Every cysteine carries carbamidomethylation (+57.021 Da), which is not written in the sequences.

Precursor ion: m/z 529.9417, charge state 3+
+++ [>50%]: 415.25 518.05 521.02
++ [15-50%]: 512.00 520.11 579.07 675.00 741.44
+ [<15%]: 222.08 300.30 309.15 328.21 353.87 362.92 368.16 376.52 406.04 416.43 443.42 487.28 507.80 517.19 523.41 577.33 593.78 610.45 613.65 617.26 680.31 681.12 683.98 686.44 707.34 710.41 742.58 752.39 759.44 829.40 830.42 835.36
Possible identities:
  EVAK[Label:2H(4)]PTEPDEHEAK[Label:2H(4)]	medium
Ion assignments: 222.08 = y2+; 300.30 = b3+; 309.15 = y5++; 353.87 = y9+++; 415.25 = y7++; 487.28 = y13+++; 579.07 = y10++; 610.45 = b11-H2O++; 617.26 = y5+; 675.00 = b12-H2O++; 680.31 = y12++; 683.98 = b12++; 710.41 = b13-H2O++; 741.44 = b7-H2O+; 742.58 = b7-H2O+ 13C; 759.44 = b7+; 829.40 = y7+; 830.42 = y7+ 13C

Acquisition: Taxonomy: Homo sapiens. Experimental condition: strain: Flp-In T-REx 293; material: cells; time: 3 h induction. enzyme=trypsin. Spectra were acquired on LTQ Orbitrap Elite. Fragments were measured at unit resolution, so match them within 0.5 m/z.